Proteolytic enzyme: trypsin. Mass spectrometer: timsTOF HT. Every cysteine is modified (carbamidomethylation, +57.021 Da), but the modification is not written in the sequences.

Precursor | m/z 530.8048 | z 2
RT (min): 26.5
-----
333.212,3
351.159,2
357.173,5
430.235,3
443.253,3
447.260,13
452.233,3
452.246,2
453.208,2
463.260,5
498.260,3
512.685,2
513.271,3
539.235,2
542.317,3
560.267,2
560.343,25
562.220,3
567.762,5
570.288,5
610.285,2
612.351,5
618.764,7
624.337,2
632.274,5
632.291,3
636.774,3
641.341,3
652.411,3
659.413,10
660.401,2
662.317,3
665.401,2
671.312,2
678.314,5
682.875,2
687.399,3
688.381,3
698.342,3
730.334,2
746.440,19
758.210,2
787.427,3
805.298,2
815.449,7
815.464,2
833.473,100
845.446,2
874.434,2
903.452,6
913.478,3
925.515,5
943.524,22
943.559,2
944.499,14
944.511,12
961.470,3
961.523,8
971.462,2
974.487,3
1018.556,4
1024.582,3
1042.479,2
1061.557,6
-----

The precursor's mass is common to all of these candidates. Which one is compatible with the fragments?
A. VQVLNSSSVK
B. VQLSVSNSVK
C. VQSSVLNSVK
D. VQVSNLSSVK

Candidate C. Series b and y, matched ions: 3 for A, 4 for B, 7 for C and 3 for D.

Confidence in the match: very high
Annotated peaks: 333.212 [y3], 447.260 [y4], 560.343 [y5], 659.413 [y6], 746.440 [y7], 833.473 [y8], 961.523 [y9], 430.235 [y4-NH3], 815.464 [y8-H2O], 943.524 [y9-H2O], 944.499 [y9-NH3]